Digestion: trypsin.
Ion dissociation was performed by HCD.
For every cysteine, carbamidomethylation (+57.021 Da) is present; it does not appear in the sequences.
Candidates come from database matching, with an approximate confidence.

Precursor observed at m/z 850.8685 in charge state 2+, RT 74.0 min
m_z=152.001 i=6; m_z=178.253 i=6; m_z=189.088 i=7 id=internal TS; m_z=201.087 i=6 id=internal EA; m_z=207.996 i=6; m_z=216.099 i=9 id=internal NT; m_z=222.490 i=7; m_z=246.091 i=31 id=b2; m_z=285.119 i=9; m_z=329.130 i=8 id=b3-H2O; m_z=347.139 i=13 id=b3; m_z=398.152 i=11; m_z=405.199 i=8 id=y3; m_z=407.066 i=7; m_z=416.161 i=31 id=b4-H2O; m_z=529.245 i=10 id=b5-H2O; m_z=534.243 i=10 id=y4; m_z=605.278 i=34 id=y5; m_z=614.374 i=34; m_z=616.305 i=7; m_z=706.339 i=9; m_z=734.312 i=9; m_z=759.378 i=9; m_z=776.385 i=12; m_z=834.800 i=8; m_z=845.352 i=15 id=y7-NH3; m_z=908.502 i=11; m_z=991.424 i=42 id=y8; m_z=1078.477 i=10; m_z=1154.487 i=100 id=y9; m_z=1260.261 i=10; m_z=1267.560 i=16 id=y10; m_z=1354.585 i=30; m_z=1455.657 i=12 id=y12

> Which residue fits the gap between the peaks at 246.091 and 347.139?
The distance between the peaks is 101.048, which fits the residue mass of threonine (T), 101.048.

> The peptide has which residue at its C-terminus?
K, lysine.

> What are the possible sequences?
MNTSIYEQEAEEEK
Reliability: near certain

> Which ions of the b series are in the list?
b2 and b3.